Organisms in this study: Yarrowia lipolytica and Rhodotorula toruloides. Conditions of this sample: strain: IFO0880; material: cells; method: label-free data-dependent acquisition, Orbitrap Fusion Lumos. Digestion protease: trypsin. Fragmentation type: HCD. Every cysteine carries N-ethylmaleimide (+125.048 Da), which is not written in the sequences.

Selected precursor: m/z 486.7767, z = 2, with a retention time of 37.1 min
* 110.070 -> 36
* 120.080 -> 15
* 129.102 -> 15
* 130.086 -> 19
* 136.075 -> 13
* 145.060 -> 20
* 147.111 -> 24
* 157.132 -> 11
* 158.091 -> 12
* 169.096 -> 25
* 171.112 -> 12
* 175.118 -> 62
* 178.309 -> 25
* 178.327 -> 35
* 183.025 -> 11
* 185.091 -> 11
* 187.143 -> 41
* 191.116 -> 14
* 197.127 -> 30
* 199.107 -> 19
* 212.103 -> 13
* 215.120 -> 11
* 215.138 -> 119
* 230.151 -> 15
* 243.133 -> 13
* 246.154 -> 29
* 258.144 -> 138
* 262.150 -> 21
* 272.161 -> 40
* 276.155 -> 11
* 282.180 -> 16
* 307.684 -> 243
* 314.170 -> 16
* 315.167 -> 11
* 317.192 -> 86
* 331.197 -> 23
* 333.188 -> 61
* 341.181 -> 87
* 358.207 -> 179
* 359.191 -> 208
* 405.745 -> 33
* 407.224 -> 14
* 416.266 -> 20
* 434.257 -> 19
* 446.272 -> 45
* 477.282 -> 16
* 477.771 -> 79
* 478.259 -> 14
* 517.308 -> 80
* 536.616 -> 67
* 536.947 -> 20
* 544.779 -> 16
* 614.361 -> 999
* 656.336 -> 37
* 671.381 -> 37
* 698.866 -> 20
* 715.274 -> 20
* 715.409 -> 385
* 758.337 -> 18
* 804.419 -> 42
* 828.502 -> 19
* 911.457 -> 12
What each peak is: y1 +R 175.118; y2 +S 262.150; y3 +A 333.188; y4 +I 446.272; y5 +A 517.308; y6 +P 614.361; y6 2+ 307.684; y7 +T 715.409; y7 2+ 358.207; b2 +SG 145.060; b3 +I 258.144; b4 +T 359.191; y1-NH3 158.091; y8-H2O 2+ 405.745; y9-H2O 2+ 434.257; b4-H2O 341.181; a3 230.151; a4 331.197; prec-H2O 2+ 477.771; prec-NH3 2+ 478.259; internal-PA 169.096; internal-GI 171.112; internal-IT-CO 187.143; internal-IT-H2O 197.127; internal-TP 199.107; internal-IT 215.138; internal-GIT 272.161; internal-PAI 282.180
Candidate sequences:
* SGITPAIASR	0.99
Chemical formula: C41H73N13O14; Precursor mass error: -1.2 ppm; Intensity explained: 80%; Neutral mass: 971.539 Da; Stretches of unproven order: S1-G2